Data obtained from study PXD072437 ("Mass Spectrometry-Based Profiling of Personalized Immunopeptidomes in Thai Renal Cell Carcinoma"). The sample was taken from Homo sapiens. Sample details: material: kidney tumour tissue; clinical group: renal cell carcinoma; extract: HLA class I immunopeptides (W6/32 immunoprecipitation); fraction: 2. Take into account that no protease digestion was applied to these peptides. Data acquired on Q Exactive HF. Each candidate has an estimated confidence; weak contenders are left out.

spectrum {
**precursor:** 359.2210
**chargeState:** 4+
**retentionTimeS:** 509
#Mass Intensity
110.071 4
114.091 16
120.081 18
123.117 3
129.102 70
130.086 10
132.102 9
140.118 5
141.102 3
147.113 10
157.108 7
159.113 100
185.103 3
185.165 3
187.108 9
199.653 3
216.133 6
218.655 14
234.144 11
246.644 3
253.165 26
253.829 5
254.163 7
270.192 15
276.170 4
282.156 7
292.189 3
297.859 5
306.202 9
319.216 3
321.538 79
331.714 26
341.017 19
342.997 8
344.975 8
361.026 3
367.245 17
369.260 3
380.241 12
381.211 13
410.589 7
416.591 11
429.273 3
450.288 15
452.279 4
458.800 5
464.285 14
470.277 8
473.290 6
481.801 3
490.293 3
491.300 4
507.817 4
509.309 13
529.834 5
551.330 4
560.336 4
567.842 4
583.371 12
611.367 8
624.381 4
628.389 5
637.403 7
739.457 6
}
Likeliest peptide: SVIRPPFKKFSK [firm, 99%]
Mods: none | Theoretical neutral mass: 1432.8555 Da | Mass error: -0.4 ppm | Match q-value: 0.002 | Protein: Dynactin subunit 5 (DCTN5, Q9BTE1)
Matched peaks: a2 at 159.113 | y1-H2O at 129.102 | immonium F at 120.081 | int IRP at 367.245 | y4 at 509.309 | y3 at 381.211 | y10+++ at 416.591 | y2 at 234.144 | y1-NH3 at 130.086 | y1 at 147.113 | b2 at 187.108 | int PPFK at 470.277 | y5 at 637.403 | y2-H2O at 216.133 | y4-H2O at 491.300 | y10++ at 624.381 | int FKKF at 551.330 | y9++ at 567.842 | y4-NH3++ at 246.644 | int VIR at 369.260